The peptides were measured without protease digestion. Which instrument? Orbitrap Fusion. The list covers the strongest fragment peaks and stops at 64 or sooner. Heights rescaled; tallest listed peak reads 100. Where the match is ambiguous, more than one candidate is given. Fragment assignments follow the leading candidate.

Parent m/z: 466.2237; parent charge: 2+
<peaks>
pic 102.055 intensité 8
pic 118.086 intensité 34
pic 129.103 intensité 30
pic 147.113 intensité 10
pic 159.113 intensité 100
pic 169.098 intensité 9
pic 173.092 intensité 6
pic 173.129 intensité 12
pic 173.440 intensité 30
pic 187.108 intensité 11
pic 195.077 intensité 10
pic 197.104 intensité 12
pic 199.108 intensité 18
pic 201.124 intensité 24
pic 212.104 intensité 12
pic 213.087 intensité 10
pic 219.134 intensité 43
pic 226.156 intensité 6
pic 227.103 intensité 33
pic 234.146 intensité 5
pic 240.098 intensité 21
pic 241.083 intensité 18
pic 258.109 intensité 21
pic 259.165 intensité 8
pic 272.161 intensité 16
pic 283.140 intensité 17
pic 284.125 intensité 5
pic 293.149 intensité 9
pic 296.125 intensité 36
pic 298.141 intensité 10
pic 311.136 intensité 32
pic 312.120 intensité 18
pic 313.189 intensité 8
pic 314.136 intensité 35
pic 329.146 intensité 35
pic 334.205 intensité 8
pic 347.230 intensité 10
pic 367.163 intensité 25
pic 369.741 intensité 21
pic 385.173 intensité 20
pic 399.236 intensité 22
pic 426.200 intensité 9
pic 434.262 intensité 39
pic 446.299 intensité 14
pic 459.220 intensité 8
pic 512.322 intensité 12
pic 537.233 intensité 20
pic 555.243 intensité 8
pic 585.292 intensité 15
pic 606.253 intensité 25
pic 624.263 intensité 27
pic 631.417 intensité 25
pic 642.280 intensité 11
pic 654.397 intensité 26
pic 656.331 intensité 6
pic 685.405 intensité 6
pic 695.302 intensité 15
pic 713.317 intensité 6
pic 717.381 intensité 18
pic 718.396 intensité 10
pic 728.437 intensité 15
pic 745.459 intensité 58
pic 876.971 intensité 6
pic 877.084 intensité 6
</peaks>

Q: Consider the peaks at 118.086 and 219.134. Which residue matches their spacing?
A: It works out to 101.048, which fits threonine (T) (residue mass 101.048).

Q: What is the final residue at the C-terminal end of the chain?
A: Valine (V).

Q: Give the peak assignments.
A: 118.086 (y1 +V), 219.134 (y2 +T), 258.109 (b2 +QE), 329.146 (b3 +A), 426.200 (b4 +P), 555.243 (b5 +E), 642.280 (b6 +S), 713.317 (b7 +A), 201.124 (y2-18), 272.161 (y3-18), 585.292 (y6-18), 656.331 (y7-18), 240.098 (b2-18), 241.083 (b2-17), 311.136 (b3-18), 312.120 (b3-17), 537.233 (b5-18), 624.263 (b6-18), 695.302 (b7-18), 296.125 (internal-PES-18), 298.141 (internal-EAP), 314.136 (internal-PES), 385.173 (internal-APES), 102.055 (immonium E)

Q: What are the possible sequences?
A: QEAPESATV - 0.99
Probable second peptide in the scan: SVNGKVLSK/2 at m/z 466.28, with 147.113 (y1), 187.108 (b2), 234.146 (y2), 347.230 (y3), 446.299 (y4), 631.417 (y6), 745.459 (y7)